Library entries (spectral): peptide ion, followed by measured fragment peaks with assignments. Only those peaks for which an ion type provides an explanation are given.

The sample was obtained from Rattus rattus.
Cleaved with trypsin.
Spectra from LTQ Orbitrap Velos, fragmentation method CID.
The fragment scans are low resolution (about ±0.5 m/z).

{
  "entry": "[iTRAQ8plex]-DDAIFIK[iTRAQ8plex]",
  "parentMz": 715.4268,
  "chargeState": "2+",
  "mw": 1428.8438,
  "mz_array": [535.3, 606.3, 420.4, 895.8, 451.4, 896.8, 564.6, 536.3, 866.6, 719.6, 824.7, 1010.9, 517.2, 867.6],
  "intensity_array": [100, 55, 53, 48, 41, 34, 26, 25, 20, 20, 13, 9, 9, 8],
  "ion": ["b2", "b3", "b1", "y5", "y1", "y5 isotope", "y2", "b2 isotope", "b5", "b4", "y4", "y6", "b2-H2O", "b5 isotope"]
}
Conf.: firm